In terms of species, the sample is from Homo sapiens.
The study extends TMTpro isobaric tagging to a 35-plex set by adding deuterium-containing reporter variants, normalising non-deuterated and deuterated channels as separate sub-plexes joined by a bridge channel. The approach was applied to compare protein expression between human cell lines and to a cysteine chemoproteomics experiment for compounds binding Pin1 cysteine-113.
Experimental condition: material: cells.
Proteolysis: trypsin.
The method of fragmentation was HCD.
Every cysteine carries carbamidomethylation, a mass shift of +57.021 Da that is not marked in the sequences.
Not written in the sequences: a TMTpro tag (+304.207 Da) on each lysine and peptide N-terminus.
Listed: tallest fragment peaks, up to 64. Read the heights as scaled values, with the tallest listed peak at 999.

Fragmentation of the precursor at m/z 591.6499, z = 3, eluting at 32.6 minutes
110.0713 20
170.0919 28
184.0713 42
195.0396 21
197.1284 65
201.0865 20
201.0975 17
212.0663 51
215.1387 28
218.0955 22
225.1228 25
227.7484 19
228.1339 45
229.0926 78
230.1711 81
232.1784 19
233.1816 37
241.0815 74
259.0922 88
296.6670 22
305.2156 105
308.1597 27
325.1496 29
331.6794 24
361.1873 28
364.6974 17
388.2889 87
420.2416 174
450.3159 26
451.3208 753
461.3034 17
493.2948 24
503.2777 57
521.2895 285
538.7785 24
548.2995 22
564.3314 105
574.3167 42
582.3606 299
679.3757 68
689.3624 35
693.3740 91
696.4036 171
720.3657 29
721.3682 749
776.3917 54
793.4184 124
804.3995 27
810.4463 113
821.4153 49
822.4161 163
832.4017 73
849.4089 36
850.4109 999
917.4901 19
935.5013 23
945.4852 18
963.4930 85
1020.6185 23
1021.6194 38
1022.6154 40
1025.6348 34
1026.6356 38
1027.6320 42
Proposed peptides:
* DTAEEINNMK [0.99]
Error: +0.4 ppm | Matched intensity: 80% | Bond coverage: 8 of 9 | Protein match: BRCA1-associated protein (BRAP, Q7Z569) | Residues: 433-442 | Taxon: Homo sapiens | Observed mass: 1771.928 Da | Order not shown by the fragments: A3-E4
Peak identities:
110.0713 20 ?
170.0919 28 ?
184.0713 42 ?
195.0396 21 ?
197.1284 65 ?
201.0865 20 AE internal
201.0975 17 NN-CO internal
212.0663 51 ?
215.1387 28 ?
218.0955 22 ?
225.1228 25 ?
227.7484 19 ?
228.1339 45 IN internal
229.0926 78 NN internal
230.1711 81 ?
232.1784 19 ?
233.1816 37 ?
241.0815 74 EE-H2O internal
259.0922 88 EE internal
296.6670 22 ?
305.2156 105 cleaved tag
308.1597 27 ?
325.1496 29 ?
331.6794 24 ?
361.1873 28 ?
364.6974 17 ?
388.2889 87 ?
420.2416 174 b1
450.3159 26 ?
451.3208 753 y1
461.3034 17 ?
493.2948 24 a2
503.2777 57 b2-H2O
521.2895 285 b2
538.7785 24 ?
548.2995 22 ?
564.3314 105 a3
574.3167 42 b3-H2O
582.3606 299 y2
679.3757 68 y3-NH3
689.3624 35 ?
693.3740 91 a4
696.4036 171 y3
720.3657 29 ?
721.3682 749 b4
776.3917 54 ?
793.4184 124 y4-NH3
804.3995 27 ?
810.4463 113 y4
821.4153 49 ?
822.4161 163 a5
832.4017 73 b5-H2O
849.4089 36 ?
850.4109 999 b5
917.4901 19 ?
935.5013 23 a6
945.4852 18 b6-H2O
963.4930 85 b6
1020.6185 23 ?
1021.6194 38 ?
1022.6154 40 ?
1025.6348 34 ?
1026.6356 38 ?
1027.6320 42 ?